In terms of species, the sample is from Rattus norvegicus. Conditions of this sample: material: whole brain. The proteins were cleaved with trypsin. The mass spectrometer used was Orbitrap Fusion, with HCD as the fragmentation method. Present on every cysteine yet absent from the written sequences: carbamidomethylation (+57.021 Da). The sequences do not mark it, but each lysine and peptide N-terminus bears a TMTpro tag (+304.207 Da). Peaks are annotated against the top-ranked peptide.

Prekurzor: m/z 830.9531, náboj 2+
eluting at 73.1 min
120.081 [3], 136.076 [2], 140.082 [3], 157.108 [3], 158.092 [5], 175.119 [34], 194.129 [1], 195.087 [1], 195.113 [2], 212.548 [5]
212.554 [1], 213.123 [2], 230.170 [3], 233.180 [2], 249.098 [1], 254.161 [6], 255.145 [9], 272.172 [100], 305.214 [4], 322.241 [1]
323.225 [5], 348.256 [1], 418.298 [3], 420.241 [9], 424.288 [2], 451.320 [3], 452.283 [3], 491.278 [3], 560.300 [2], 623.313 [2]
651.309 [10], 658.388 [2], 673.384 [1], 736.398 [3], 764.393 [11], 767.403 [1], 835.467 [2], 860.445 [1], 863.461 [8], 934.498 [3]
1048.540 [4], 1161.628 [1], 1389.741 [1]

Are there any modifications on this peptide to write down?
Negative.

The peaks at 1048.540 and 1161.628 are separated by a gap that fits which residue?
The gap equals 113.088 and corresponds to leucine or isoleucine (L/I), which has a residue mass of 113.084.

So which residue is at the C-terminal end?
Arginine, R.

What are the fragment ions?
175.119	y1+ +R
272.172	y2+ +P
420.241	b1+ +D
491.278	b2+ +A
651.309	b3+ +C
764.393	b4+ +L
863.461	b5+ +V
934.498	b6+ +A
1048.540	b7+ +N
1161.628	b8+ +I
1389.741	b10+ +LD
157.108	y1-H2O+
158.092	y1-NH3+
254.161	y2-H2O+
255.145	y2-NH3+
623.313	a3+
736.398	a4+
835.467	a5+
305.214	whole tag

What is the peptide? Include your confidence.
DACLVANILDPR
Match probability: 99%

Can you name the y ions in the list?
y1 and y2.

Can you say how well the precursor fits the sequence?
m/z (calc) = 830.9542; error = -1.3 ppm.

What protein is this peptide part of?
Vacuolar protein sorting-associated protein 53 homolog (Vps53, A6HGU5), residues 240 to 251.

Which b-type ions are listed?
b1, b2, b3, b4, b5, b6, b7, b8 and b10.